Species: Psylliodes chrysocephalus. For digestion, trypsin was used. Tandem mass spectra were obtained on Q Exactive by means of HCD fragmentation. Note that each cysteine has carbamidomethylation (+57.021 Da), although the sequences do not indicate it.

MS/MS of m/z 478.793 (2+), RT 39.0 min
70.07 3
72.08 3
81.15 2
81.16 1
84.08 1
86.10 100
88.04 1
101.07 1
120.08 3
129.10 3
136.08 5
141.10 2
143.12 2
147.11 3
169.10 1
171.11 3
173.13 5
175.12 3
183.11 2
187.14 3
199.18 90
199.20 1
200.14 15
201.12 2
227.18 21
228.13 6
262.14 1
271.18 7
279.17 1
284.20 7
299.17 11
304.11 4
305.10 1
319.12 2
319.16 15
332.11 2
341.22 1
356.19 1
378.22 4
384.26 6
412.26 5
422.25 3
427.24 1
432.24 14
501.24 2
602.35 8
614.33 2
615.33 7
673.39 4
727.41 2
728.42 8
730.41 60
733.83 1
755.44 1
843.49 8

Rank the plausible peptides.
LLGAGIIGDK
Posterior probability: 99%
Runners-up: none

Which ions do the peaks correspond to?
86.10 [immonium L/I] | 199.18 [a2] | 730.41 [y8] | 227.18 [b2] | 319.16 [y3] | 432.24 [y4] | 299.17 [int(LGAG)] | 602.35 [y6] | 843.49 [y9] | 284.20 [b3] | 384.26 [a5] | 412.26 [b5] | 129.10 [y1-H2O] | 171.11 [int(LG)] | 422.25 [y9^2] | 147.11 [y1] | 143.12 [int(LG-CO)] | 88.04 [immonium D] | 262.14 [y2] | 341.22 [int(GIIG)] | 84.08 [immonium K-NH3]

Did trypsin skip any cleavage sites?
The peptide contains none.

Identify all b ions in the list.
b2, b3 and b5.